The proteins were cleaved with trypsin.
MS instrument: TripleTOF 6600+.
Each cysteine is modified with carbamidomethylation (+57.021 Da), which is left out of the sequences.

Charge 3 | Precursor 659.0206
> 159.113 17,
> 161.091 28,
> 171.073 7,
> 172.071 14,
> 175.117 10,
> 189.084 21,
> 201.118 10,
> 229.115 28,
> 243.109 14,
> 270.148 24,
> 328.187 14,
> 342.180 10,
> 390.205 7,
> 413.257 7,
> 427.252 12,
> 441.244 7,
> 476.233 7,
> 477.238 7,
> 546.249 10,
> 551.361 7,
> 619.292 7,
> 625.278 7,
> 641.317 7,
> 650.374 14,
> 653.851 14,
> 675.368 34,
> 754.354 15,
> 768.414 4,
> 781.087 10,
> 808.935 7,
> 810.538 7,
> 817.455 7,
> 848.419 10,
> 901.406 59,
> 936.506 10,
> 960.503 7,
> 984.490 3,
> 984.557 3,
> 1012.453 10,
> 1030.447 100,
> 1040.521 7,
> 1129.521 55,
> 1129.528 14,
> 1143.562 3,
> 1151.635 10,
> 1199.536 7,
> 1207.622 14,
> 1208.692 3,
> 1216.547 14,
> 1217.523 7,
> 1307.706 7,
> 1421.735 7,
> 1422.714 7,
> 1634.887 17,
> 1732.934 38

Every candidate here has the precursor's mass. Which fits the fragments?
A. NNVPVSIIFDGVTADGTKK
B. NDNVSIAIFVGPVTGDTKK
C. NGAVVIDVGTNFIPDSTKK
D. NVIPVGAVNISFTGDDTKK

Option C: NGAVVIDVGTNFIPDSTKK. Tally of matched b and y ions: 1 for A, 0 for B, 12 for C and 0 for D.

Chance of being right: 99%
Interpreted peaks: 675.368 y6; 1207.622 y11; 653.851 y12^2 +V; 1421.735 y13 +D; 817.455 y15^2 +VI; 1732.934 y16 +V; 172.071 b2 +NG; 243.109 b3 +A; 342.180 b4 +V; 441.244 b5 +V; 768.414 b8 +IDV; 1040.521 b11 +GTN; 808.935 y15-NH3^2; 328.187 VID internal; 427.252 VVID internal